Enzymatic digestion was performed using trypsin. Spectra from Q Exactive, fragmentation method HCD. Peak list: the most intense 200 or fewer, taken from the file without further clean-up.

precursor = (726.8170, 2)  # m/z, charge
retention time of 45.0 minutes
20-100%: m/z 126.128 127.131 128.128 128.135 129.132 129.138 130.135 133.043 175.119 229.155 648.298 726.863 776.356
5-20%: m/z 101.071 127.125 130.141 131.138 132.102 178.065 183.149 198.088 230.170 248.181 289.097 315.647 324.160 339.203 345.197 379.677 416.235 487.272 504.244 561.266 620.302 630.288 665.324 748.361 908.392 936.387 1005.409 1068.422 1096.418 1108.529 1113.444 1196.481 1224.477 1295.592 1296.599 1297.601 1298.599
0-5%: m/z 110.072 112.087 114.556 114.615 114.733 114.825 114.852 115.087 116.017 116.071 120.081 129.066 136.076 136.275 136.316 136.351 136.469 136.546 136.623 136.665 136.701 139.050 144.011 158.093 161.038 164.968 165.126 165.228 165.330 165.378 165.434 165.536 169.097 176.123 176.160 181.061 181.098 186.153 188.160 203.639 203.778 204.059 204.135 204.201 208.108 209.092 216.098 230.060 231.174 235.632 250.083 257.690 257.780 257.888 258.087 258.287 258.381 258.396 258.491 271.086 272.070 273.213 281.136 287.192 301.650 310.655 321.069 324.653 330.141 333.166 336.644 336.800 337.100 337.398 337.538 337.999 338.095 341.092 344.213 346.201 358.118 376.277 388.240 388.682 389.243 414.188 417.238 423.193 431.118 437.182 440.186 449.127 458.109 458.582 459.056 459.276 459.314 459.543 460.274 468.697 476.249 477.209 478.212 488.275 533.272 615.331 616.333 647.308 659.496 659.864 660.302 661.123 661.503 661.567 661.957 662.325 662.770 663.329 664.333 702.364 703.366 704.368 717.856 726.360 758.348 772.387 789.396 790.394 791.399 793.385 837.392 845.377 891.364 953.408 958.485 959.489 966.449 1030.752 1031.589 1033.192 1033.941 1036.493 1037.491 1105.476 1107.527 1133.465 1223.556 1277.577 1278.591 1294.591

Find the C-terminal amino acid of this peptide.
That is leucine or isoleucine (L/I).

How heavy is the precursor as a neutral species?
1451.619 Da, found by subtracting 1.00728 from the m/z and multiplying the difference by 2.

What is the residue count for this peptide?
Number of residues: 11.

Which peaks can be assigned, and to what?
132.102 -> y1, 229.155 -> y2, 287.192 -> b1, 344.213 -> b2, 504.244 -> b3, 561.266 -> b4, 648.298 -> b5, 776.356 -> b6, 936.387 -> b7, 1096.418 -> b8, 1224.477 -> b9, 339.203 -> y3-H2O, 630.288 -> b5-H2O, 758.348 -> b6-H2O, 476.249 -> a3, 533.272 -> a4, 620.302 -> a5, 748.361 -> a6, 908.392 -> a7, 1068.422 -> a8, 1196.481 -> a9, 449.127 -> internal QC(cam)C(cam), 101.071 -> Q immonium, 133.043 -> C(cam) immonium, 230.170 -> cleaved tag, 126.128 -> reporter, 127.125 -> reporter, 127.131 -> reporter, 128.128 -> reporter, 128.135 -> reporter, 129.132 -> reporter, 129.138 -> reporter, 130.135 -> reporter, 130.141 -> reporter, 131.138 -> reporter, 231.174 -> cleaved tag isotope

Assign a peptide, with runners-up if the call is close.
(tmt)-GGC(cam)GSQC(cam)C(cam)QPI
ID confidence: 0.99

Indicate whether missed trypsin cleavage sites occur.
The peptide contains none.